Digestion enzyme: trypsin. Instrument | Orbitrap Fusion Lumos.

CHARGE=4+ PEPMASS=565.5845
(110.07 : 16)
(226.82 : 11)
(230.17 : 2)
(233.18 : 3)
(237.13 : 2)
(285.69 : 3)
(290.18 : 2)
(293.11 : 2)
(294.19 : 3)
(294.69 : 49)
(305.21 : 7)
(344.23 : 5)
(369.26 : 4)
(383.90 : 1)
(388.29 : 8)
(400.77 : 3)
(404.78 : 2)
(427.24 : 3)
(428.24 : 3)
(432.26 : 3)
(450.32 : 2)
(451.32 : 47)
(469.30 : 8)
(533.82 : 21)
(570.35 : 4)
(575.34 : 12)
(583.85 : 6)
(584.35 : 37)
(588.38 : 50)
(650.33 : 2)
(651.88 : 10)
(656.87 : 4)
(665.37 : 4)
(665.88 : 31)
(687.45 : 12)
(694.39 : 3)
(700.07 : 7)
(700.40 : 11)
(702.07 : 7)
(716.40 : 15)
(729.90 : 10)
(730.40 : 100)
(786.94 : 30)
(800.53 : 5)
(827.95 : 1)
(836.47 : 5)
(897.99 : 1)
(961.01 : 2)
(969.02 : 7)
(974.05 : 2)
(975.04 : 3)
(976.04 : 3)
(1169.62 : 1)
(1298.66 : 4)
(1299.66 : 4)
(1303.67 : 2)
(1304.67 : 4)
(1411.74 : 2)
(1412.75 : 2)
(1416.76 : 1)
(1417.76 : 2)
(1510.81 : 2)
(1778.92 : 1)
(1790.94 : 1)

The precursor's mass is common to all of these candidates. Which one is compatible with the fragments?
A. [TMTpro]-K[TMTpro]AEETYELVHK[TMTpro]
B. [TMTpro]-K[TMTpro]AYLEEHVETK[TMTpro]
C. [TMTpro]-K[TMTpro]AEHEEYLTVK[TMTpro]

A - [TMTpro]-K[TMTpro]AEETYELVHK[TMTpro]. Matched fragment ions of the b and y series: 16 for A, 3 for B and 4 for C.

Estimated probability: 99%
Peak identities:
| m/z | ion |
|---|---|
| 451.32 | y1 |
| 588.38 | y2 |
| 294.69 | y2^2 |
| 687.45 | y3 |
| 344.23 | y3^2 |
| 800.53 | y4 |
| 400.77 | y4^2 |
| 369.26 | b1^2 |
| 404.78 | b2^2 |
| 469.30 | b3^2 |
| 533.82 | b4^2 |
| 584.35 | b5^2 |
| 665.88 | b6^2 |
| 730.40 | b7^2 |
| 786.94 | b8^2 |
| 836.47 | b9^2 |
| 575.34 | b5-H2O^2 |
| 656.87 | b6-H2O^2 |
| 237.13 | internal VH |
| 293.11 | internal YE |
| 110.07 | immonium H |
| 305.21 | cleaved tag |